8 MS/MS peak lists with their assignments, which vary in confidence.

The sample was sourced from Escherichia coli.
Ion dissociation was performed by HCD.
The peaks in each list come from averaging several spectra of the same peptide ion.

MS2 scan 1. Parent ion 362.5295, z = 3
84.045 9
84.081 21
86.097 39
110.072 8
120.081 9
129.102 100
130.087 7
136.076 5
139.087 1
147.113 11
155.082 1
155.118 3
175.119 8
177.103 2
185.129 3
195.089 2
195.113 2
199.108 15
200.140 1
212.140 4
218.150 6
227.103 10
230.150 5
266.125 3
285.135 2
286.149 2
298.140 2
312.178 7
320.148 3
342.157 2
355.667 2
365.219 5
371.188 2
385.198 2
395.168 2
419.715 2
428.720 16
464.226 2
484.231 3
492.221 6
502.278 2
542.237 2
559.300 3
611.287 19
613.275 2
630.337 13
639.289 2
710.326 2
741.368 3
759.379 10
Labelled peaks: 84.05 = immonium E-H2O, 84.08 = immonium K-NH3, 110.07 = immonium H, 120.08 = immonium F, 129.10 = y1-H2O, 130.09 = y1-NH3, 147.11 = y1, 200.14 = y2-H2O, 212.14 = b2-H2O, 218.15 = y2, 230.15 = b2, 266.13 = internal-AGH, 286.15 = y8+++, 298.14 = internal-PEA, 342.16 = internal-GHF, 365.22 = y3, 371.19 = y7-H2O++, 395.17 = internal-EAGH, 419.72 = y8-H2O++, 428.72 = y8++, 492.22 = internal-PEAGH, 502.28 = y4, 559.30 = y5, 630.34 = y6, 639.29 = internal-PEAGHF, 741.37 = y7-H2O, 759.38 = y7
Assignment: TKPEAGHFAK (prob. 0.99)
Protein match: Large ribosomal subunit protein uL3 (rplC, P60438)
Residues: 61-70
Stretches of unproven order: T1-K2

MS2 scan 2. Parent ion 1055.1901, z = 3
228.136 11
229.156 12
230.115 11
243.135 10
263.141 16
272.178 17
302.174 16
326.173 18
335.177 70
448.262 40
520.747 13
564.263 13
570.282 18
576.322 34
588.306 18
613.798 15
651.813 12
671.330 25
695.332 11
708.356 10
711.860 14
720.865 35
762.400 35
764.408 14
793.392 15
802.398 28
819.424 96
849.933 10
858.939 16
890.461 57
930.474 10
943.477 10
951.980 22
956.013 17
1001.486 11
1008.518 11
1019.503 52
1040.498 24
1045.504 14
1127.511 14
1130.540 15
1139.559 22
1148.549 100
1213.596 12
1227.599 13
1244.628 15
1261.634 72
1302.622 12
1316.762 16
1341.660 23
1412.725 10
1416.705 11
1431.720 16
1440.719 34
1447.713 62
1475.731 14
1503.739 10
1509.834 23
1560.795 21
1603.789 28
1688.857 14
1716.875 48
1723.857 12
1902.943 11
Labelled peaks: 228.14 = internal-QV, 243.14 = internal-LE, 263.14 = internal-VY, 302.17 = b3, 335.18 = y3, 448.26 = y4, 576.32 = y5, 671.33 = b12++, 711.86 = b13-H2O++, 720.87 = b13++, 762.40 = y6, 793.39 = b14-H2O++, 802.40 = b14++, 819.42 = y7, 849.93 = b15-H2O++, 858.94 = b15++, 890.46 = y8, 930.47 = b8, 951.98 = b16++, 1001.49 = y9-H2O, 1008.52 = b17++, 1019.50 = y9, 1045.50 = b9, 1130.54 = y10-H2O, 1148.55 = y10, 1213.60 = b11, 1261.63 = y11, 1341.66 = b12, 1412.73 = a13, 1431.72 = y24++, 1440.72 = b13, 1447.71 = y12, 1560.80 = y13, 1603.79 = b14, 1688.86 = a15, 1716.88 = b15, 1723.86 = y14, 1902.94 = b16
Assignment: TLSPDYPRDPAQVYLWLEEAGWQIMGK (prob. 0.99)
Protein match: tRNA 5-carboxymethoxyuridine methyltransferase (cmoM, P36566)
Residues: 179-205
Stretches of unproven order: T1-S3, P4-R8, P10-A11, M25-K27

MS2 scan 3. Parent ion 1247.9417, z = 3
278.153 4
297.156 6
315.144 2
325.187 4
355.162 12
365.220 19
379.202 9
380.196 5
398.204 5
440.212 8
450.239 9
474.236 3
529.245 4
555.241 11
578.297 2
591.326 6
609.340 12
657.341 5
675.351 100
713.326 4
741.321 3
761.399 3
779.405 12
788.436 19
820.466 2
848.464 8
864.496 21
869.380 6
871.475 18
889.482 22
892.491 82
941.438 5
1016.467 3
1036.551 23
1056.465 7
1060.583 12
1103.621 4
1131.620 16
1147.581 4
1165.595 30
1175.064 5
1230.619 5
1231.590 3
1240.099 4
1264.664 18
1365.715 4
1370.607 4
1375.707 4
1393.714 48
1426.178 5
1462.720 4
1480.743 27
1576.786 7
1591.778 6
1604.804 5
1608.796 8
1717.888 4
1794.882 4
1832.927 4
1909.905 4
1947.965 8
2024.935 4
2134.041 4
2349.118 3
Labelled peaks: 278.15 = y2, 297.16 = internal-PQA, 315.14 = internal-WQ, 325.19 = internal-PNL, 355.16 = internal-PAAD, 379.20 = y3, 398.20 = internal-PQAT, 440.21 = internal-PNLD, 450.24 = y4, 529.25 = internal-PQATM, 555.24 = internal-PNLDD, 578.30 = y5, 591.33 = b5, 657.34 = y6-H2O, 675.35 = y6, 741.32 = internal-PNLDDW, 761.40 = b7-H2O, 779.41 = b7, 788.44 = y7, 864.50 = a8, 871.48 = y8-H2O, 889.48 = y8, 892.49 = b8, 1036.55 = y9, 1060.58 = b10, 1103.62 = a11, 1131.62 = b11, 1147.58 = y10-H2O, 1165.60 = y10, 1175.06 = b21++, 1264.66 = y11, 1365.72 = a13, 1375.71 = b13-H2O, 1393.71 = b13, 1462.72 = y13-H2O, 1480.74 = y13, 1591.78 = y14-NH3, 1604.80 = b15, 1608.80 = y14, 1717.89 = b16, 1794.88 = y15, 1832.93 = b17, 1909.91 = y16, 1947.97 = b18, 2024.94 = y17, 2134.04 = b19, 2349.12 = b21
Assignment: SRFSLSTLPAADFPNLDDWQSEVEFTLPQATMK (prob. 0.99)
Protein match: Beta sliding clamp (dnaN, P0A988)
Residues: 104-136
Stretches of unproven order: S1-L5, S6-T7, P9-A10, D12-F13, P14-N15, M32-K33

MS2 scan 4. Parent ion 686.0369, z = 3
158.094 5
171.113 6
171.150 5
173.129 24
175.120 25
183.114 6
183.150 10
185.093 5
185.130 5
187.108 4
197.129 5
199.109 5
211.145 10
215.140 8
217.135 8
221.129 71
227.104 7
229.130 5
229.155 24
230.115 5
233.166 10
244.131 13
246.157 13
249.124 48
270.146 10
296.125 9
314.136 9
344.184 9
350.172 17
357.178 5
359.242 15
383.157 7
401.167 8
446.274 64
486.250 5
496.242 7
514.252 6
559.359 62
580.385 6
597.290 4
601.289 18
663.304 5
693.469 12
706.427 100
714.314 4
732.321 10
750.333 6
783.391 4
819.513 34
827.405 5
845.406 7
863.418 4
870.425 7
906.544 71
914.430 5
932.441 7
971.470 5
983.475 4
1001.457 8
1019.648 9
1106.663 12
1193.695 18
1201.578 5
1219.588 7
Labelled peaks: 158.09 = y1-NH3, 171.11 = internal-TP-CO, 175.12 = y1, 185.09 = internal-PS, 185.13 = internal-LA, 199.11 = internal-TP, 221.13 = a2, 229.13 = y2-NH3, 246.16 = y2, 249.12 = b2, 296.13 = internal-PSE-H2O, 314.14 = internal-PSE, 350.17 = b3, 359.24 = y3, 401.17 = internal-PSES, 446.27 = y4, 514.25 = internal-PSESL, 559.36 = y5, 601.29 = internal-PSESLS, 663.30 = b6, 706.43 = y6, 732.32 = b7-H2O, 750.33 = b7, 819.51 = y7, 845.41 = b8-H2O, 863.42 = b8, 906.54 = y8, 932.44 = b9-H2O, 1106.66 = y10, 1193.70 = y11, 1219.59 = b12-H2O
Assignment: TFTPSESLSSLSLFLSLAR (prob. 0.99)
Protein match: Uncharacterized protein YbjX (ybjX, P75829)
Residues: 22-40
Stretches of unproven order: T1-F2, P4-E6, S10-L11

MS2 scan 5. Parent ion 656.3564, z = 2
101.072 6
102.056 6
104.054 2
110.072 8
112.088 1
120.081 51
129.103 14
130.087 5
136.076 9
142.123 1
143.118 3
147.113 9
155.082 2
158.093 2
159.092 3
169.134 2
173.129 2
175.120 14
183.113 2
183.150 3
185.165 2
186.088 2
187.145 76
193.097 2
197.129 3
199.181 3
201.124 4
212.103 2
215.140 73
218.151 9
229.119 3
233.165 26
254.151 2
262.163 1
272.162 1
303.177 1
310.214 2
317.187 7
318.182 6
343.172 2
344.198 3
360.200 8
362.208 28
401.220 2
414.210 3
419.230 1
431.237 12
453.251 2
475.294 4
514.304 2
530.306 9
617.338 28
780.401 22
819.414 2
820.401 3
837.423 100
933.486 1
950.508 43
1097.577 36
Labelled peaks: 101.07 = immonium Q, 112.09 = immonium R-NH3, 120.08 = immonium F, 136.08 = immonium Y, 158.09 = y1-NH3, 175.12 = y1, 186.09 = internal-GQ, 187.15 = a2, 197.13 = b2-H2O, 215.14 = b2, 303.18 = y2, 318.18 = internal-FLG, 343.17 = y3-NH3, 344.20 = b3-H2O, 360.20 = y3, 362.21 = b3, 414.21 = y4-NH3, 431.24 = y4, 475.29 = b4, 514.30 = b5-H2O, 530.31 = y5, 617.34 = y6, 780.40 = y7, 819.41 = y8-H2O, 820.40 = y8-NH3, 837.42 = y8, 933.49 = y9-NH3, 950.51 = y9, 1097.58 = y10
Assignment: TLFLGYSVAGQR (prob. 0.99)
Protein match: D-serine dehydratase (dsdA, P00926)
Residues: 243-254
Stretches of unproven order: T1-L2

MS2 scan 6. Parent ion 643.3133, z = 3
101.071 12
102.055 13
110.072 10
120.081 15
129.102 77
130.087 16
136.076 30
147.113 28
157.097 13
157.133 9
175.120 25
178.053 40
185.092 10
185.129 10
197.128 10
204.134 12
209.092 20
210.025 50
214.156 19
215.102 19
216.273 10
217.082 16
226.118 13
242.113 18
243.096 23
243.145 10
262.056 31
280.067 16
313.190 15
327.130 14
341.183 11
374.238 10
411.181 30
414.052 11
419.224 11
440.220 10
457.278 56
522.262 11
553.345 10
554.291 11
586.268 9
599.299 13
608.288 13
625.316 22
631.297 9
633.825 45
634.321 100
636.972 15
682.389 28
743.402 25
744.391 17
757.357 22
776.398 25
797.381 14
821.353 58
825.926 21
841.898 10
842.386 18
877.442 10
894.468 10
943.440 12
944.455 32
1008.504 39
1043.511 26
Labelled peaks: 102.06 = immonium E, 129.10 = y1-H2O, 130.09 = y1-NH3, 147.11 = y1, 157.10 = y3-H2O++, 313.19 = y3-H2O, 327.13 = internal-PDN, 411.18 = y7++, 553.35 = b5, 554.29 = b10++, 682.39 = b6, 757.36 = y7-CH4SO, 821.35 = y7, 877.44 = b8-NH3, 894.47 = b8, 1008.50 = b9
Assignment: SRPIVEPDNVPMDM(+15.99)SPK (prob. 0.55); SRPIVEPDNVPM(+15.99)DMSPK (prob. 0.35)
Same sequence; the site is what is uncertain.
Protein match: UvrABC system protein B (uvrB, P0A8F8)
Residues: 614-630

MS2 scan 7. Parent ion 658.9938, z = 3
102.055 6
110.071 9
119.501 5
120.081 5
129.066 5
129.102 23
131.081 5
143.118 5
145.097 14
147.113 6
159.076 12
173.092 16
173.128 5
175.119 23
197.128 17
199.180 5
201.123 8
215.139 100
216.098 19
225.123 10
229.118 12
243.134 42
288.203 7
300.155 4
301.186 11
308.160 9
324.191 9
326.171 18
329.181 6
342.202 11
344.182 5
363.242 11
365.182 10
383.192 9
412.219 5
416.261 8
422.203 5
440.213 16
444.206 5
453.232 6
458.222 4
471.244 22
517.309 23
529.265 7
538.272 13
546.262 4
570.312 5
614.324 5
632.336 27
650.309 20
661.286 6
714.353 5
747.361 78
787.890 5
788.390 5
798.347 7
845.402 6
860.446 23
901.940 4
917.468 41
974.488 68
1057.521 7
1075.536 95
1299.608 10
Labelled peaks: 102.06 = immonium E, 110.07 = immonium H, 120.08 = immonium F, 145.10 = a2, 173.09 = b2, 175.12 = y1, 383.19 = b4-H2O, 546.26 = y4, 650.31 = y10++, 661.29 = y5, 714.35 = y11++, 787.89 = y12++, 788.39 = y12++ 13C, 798.35 = y6, 845.40 = y13++, 901.94 = y14++, 1299.61 = y10
Assignment: TALDFKPYQLHDQNER (prob. 0.90)
Protein match: Glucose-1-phosphatase (agp, P19926)
Residues: 320-335
Stretches of unproven order: T1-A2, P7-L10, Q13-E15

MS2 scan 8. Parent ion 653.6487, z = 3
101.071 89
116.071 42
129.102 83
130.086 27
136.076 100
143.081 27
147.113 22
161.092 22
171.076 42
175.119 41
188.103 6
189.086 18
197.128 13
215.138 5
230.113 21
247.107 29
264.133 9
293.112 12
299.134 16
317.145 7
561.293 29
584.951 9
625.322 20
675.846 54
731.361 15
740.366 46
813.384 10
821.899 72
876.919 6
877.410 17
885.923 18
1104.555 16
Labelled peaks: 101.07 = immonium Q, 136.08 = immonium Y, 161.09 = a2, 171.08 = b2-H2O, 175.12 = y1, 189.09 = b2, 197.13 = internal-TI-H2O, 215.14 = internal-TI, 230.11 = internal-TQ, 293.11 = internal-YE, 299.13 = b3-H2O, 317.15 = b3, 561.29 = y10++, 625.32 = y11++, 675.85 = y12++, 731.36 = y13-H2O++, 740.37 = y13++, 813.38 = y14-NH3++, 821.90 = y14++, 876.92 = y15-H2O++, 877.41 = y15-NH3++, 885.92 = y15++, 1104.56 = y10-NH3
Assignment: STQYETQGYTINNAGRR (prob. 0.90)
Protein match: Hydrogenase-1 large chain (hyaB, P0ACD8)
Residues: 2-18
Stretches of unproven order: S1-T2, G8-R16